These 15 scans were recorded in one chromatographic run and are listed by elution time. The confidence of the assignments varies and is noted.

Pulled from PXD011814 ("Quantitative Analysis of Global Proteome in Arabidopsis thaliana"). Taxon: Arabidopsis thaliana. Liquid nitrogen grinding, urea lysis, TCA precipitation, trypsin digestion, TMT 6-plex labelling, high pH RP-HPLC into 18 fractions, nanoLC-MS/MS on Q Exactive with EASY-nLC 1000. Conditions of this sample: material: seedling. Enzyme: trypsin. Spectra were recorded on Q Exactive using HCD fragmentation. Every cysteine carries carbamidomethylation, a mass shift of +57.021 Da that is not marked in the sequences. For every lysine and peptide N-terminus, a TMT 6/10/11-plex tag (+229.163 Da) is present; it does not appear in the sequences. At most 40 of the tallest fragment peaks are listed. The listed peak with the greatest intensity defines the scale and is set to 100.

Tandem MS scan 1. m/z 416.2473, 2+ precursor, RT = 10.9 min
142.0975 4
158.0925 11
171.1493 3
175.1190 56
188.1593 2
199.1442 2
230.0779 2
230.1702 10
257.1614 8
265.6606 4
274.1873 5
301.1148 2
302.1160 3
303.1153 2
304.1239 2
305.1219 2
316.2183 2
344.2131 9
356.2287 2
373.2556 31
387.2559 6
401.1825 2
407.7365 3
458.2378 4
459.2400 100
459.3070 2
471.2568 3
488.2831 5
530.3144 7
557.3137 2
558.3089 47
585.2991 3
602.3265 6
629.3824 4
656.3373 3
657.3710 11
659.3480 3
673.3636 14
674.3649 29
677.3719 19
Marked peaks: no assignments
Top candidate: not identified

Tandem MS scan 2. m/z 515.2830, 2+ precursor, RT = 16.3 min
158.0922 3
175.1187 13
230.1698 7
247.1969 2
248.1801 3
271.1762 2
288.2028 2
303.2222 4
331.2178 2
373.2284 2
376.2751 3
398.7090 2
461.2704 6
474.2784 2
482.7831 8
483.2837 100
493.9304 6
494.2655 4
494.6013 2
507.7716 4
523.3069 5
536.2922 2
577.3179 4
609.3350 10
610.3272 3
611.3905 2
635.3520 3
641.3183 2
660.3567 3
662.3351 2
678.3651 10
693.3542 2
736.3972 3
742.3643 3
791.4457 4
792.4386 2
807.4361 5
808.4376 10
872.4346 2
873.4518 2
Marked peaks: no assignments
Top candidate: unknown

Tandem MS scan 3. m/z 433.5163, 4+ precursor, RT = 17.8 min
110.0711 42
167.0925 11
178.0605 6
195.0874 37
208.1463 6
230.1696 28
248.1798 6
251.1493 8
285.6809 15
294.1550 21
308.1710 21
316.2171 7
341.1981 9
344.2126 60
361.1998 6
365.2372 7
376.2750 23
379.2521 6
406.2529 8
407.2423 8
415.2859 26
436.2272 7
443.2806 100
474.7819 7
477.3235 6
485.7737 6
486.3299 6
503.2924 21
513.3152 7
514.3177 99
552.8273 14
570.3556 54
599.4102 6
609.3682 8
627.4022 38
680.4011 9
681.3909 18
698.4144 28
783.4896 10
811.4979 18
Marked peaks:
376.28: y1 +K
570.36: y3 +HG
285.68: y3++
698.41: y4 +Q
811.50: y5 +L
406.25: y5++
474.78: y6++ +H
503.29: y7++ +G
552.83: y8++ +V
609.37: y9++ +L
344.21: b1 +N
443.28: b2 +V
514.32: b3 +A
627.40: b4 +L
783.49: b6 +VG
680.40: y4-H2O
681.39: y4-NH3
341.20: y4-NH3++
316.22: a1
415.29: a2
599.41: a4
167.09: internal GH-CO
195.09: internal GH
251.15: internal HL
294.16: internal VGH
308.17: internal GHL
407.24: internal LVGH
436.23: internal GHLQ
110.07: imm(H)
230.17: tag ion
Top candidate: NVALVGHLQHGK, almost certain
Modified residues: only the fixed ones
Error: +0.2 ppm

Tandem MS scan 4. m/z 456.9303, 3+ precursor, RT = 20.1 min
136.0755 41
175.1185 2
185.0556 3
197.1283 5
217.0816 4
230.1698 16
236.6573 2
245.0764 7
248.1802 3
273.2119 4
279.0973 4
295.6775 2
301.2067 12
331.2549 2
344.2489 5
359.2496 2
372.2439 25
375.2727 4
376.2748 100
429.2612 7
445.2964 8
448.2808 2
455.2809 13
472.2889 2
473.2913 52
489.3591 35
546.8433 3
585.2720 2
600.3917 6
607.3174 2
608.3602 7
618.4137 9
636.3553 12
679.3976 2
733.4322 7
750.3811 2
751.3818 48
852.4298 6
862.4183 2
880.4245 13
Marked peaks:
376.27: y1 +K
489.36: y2 +I
733.43: y4 +DE
301.21: b1 +A
372.24: b2 +A
473.29: b3 +T
636.36: b4 +Y
751.38: b5 +D
880.42: b6 +E
359.25: y1-NH3
600.39: y3-H2O
455.28: b3-H2O
862.42: b6-H2O
273.21: a1
344.25: a2
445.30: a3
608.36: a4
852.43: a6
217.08: internal DE-CO
245.08: internal DE
279.10: internal YD
136.08: imm(Y)
230.17: tag ion
Top candidate: AATYDEIK, almost certain
Modified residues: only the fixed ones
Error: -0.8 ppm

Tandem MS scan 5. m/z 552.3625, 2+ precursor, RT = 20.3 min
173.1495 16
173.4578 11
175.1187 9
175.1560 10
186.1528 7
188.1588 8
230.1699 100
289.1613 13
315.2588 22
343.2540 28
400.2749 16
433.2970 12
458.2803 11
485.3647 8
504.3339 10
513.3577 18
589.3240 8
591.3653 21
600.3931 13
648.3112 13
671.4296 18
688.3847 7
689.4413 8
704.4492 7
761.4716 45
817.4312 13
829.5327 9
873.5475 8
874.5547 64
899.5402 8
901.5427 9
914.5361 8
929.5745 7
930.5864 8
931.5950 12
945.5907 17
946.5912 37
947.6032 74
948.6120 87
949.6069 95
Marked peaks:
433.30: y2 +GK
591.37: y4 +TG
704.45: y5 +L
761.47: y6 +G
343.25: b1 +L
400.27: b2 +G
513.36: b3 +L
671.43: b5 +TG
315.26: a1
485.36: a3
230.17: tag ion
Top candidate: LGLTGGK, about even
Likely interfering peptide: IDMVENR/2 at m/z 553.30, with y1 175.12, y2 289.16, b2 458.28, b3 589.32, y5 648.31, b4 688.38, b5 817.43

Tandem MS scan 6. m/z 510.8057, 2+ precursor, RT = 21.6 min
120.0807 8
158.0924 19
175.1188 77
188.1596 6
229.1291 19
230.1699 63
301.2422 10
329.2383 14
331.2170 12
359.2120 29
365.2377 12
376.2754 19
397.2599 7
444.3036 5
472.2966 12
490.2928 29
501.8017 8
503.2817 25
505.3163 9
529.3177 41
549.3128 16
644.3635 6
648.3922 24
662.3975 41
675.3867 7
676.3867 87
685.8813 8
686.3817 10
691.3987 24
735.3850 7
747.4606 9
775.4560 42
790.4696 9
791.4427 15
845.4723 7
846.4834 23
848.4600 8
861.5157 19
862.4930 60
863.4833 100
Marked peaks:
175.12: y1 +R
549.31: y5
662.40: y6 +I
359.21: b1 +E
472.30: b2 +I
529.32: b3 +G
676.39: b4 +F
775.46: b5 +V
846.48: b6 +A
158.09: y1-NH3
229.13: y2-NH3
331.22: a1
444.30: a2
648.39: a4
747.46: a5
501.80: p-H2O++
120.08: imm(F)
230.17: tag ion
Top candidate: EIGFVAR, highly likely
Modified residues: only the fixed ones
Error: +0.2 ppm

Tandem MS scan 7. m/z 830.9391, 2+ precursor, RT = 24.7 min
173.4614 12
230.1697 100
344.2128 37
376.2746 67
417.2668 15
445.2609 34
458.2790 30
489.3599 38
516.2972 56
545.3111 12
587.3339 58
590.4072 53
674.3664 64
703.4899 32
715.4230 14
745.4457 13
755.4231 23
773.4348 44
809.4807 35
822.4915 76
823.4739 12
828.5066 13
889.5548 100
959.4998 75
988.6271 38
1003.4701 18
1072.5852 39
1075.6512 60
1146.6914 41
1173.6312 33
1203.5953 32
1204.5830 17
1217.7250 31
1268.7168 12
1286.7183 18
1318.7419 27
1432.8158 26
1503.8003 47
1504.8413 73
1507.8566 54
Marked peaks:
1003.47: y9
1203.60: y11 +SI
458.28: b2 +LD
545.31: b3 +S
715.42: b5 +IG
828.51: b6 +L
230.17: tag ion
Top candidate: LDSIGLENTEANR, highly likely
Modified residues: only the fixed ones
Error: +0.3 ppm
Likely interfering peptide: NTAASVGEITLK/2 at m/z 831.49, with y1 376.27, b2 445.26, y2 489.36, b3 516.30, b4 587.33, y3 590.41, b5 674.37, y4 703.49, b6 773.43, y6 889.55, b8 959.50, y7 988.63, b9 1072.59, y8 1075.65, y9 1146.69, b10 1173.63, y10 1217.73, b11 1286.72

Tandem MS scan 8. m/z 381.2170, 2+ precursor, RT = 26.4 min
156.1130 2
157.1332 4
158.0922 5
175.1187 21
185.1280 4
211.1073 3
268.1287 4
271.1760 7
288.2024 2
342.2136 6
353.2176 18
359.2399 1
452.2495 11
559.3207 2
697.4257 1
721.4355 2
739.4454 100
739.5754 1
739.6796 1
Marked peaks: no assignments
Top candidate: unknown

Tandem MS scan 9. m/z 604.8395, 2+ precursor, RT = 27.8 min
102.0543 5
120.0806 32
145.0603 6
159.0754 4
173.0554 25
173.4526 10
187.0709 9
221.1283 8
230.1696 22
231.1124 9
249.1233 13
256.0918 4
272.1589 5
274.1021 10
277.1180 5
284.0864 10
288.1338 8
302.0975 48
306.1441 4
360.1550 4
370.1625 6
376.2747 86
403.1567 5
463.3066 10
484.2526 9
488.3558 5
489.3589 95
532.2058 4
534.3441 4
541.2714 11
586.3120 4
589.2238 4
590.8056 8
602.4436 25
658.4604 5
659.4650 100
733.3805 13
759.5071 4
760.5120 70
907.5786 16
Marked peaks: no assignments
Top candidate: none found

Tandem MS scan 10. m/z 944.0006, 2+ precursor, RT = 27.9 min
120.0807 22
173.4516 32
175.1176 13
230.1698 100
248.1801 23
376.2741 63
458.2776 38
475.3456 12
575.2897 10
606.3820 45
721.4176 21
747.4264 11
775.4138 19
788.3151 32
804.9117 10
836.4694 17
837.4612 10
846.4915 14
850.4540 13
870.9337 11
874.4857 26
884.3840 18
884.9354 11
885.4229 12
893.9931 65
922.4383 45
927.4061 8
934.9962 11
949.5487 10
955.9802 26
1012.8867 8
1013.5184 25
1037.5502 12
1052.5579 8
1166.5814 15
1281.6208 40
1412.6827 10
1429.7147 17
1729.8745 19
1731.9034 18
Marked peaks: no assignments
Top candidate: unknown

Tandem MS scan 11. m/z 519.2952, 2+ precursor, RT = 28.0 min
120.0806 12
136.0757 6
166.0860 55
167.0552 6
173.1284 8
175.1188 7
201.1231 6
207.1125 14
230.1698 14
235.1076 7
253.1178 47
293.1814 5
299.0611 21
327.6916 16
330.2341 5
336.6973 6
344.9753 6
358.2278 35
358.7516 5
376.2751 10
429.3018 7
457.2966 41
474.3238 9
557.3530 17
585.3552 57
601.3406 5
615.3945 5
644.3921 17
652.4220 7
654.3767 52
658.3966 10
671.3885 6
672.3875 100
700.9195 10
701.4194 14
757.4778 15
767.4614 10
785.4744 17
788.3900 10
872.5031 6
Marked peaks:
166.09: y1 +F
253.12: y2 +S
457.30: b2 +NL
585.36: b3 +Q
672.39: b4 +S
785.47: b5 +I
872.50: b6 +S
235.11: y2-H2O
654.38: b4-H2O
767.46: b5-H2O
429.30: a2
644.39: a4
757.48: a5
173.13: internal SI-CO
201.12: internal SI
120.08: imm(F)
230.17: tag ion
Top candidate: NLQSISF, less likely

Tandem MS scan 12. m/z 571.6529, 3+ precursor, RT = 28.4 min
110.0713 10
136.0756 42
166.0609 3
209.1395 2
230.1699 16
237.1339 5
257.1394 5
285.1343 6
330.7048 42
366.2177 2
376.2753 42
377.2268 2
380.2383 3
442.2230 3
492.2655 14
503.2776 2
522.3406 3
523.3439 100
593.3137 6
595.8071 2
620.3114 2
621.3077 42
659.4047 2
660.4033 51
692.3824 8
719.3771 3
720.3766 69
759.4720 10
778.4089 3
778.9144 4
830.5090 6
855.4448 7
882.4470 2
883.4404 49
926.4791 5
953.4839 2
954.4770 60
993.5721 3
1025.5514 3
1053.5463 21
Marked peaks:
376.28: y1 +K
523.34: y2 +F
660.40: y3 +H
330.70: y3++
759.47: y4 +V
380.24: y4++
830.51: y5 +A
993.57: y6 +Y
492.27: b2 +FD
621.31: b3 +E
720.38: b4 +V
883.44: b5 +Y
954.48: b6 +A
1053.55: b7 +V
595.81: b8++ +H
593.31: a3
692.38: a4
855.44: a5
926.48: a6
1025.55: a7
209.14: internal VH-CO
237.13: internal VH
257.14: internal HF-CO
285.13: internal HF
110.07: imm(H)
136.08: imm(Y)
230.17: tag ion
Top candidate: FDEVYAVHFK, almost certain
Modified residues: only the fixed ones
Error: +1.7 ppm

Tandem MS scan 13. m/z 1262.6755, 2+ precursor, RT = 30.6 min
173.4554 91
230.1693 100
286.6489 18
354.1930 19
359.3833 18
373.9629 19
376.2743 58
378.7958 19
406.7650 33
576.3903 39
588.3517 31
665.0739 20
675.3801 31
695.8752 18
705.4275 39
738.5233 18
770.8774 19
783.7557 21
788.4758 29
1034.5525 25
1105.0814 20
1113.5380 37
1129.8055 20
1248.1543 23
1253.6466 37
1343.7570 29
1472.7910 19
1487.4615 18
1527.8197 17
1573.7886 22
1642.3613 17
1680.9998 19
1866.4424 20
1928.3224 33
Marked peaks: no assignments
Top candidate: no reliable match

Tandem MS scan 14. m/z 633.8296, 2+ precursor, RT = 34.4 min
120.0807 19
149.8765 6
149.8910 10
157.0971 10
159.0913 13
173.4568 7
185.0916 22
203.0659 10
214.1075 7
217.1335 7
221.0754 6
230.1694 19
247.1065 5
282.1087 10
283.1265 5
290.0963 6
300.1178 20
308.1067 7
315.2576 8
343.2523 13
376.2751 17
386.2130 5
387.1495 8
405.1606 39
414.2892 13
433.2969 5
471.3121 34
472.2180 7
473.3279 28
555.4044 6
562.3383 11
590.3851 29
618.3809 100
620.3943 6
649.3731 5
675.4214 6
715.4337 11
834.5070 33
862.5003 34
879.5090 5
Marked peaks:
221.08: y2 +DS
308.11: y3 +S
405.16: y4 +P
343.25: b1 +I
414.29: b2 +A
471.31: b3 +G
618.38: b4 +F
715.43: b5 +P
862.50: b6 +F
203.07: y2-H2O
290.10: y3-H2O
387.15: y4-H2O
315.26: a1
590.39: a4
834.51: a6
157.10: internal PS-CO
185.09: internal PS
282.11: internal PSD-H2O
300.12: internal PSD
120.08: imm(F)
230.17: tag ion
Top candidate: IAGFPFPSDS, almost certain
Modified residues: only the fixed ones
Error: -3.8 ppm

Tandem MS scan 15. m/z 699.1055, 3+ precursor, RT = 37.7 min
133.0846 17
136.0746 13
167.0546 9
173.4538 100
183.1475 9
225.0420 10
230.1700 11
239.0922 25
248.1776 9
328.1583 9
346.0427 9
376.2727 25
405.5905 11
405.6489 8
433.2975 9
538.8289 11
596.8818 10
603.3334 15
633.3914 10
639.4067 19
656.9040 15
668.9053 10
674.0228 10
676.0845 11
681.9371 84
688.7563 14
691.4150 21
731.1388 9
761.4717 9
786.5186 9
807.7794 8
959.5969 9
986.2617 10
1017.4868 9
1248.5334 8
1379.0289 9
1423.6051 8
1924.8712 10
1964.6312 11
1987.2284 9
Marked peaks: no assignments
Top candidate: not identified